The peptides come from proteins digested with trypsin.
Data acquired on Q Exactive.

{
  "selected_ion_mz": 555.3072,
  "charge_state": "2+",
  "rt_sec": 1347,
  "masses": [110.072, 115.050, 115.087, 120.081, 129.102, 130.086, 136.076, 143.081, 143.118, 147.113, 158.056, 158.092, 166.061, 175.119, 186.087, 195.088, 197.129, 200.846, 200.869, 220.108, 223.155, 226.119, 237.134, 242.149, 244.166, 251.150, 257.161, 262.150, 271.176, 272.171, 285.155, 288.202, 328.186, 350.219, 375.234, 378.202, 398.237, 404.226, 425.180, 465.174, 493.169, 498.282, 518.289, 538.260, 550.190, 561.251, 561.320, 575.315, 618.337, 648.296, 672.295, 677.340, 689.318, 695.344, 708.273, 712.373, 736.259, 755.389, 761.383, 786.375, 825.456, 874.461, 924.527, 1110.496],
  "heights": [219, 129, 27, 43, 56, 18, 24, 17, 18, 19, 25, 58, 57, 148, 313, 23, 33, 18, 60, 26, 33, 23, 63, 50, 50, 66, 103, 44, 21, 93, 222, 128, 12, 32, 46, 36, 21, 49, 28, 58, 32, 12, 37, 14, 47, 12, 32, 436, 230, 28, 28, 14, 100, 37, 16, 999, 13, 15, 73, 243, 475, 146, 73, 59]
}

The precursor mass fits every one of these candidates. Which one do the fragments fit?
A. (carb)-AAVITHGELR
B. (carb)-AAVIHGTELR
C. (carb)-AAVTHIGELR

The answer is B. Match counts for b and y ions: 10 for A, 12 for B and 8 for C.

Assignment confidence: fairly high, 90%
Fragment matches: imm. H at 110.072, b1 at 115.050, a2 at 158.092, y1 at 175.119, b2 at 186.087, int(HG) at 195.088, int(IH-CO) at 223.155, int(IH) at 251.150, a3 at 257.161, y2-NH3 at 271.176, b3 at 285.155, y2 at 288.202, int(VIH) at 350.219, b4 at 398.237, y7-H2O^2+ at 404.226, int(HGTE) at 425.180, y9^2+ at 498.282, y4 at 518.289, y5 at 575.315, y6-NH3 at 695.344, y6 at 712.373, y7 at 825.456, y8 at 924.527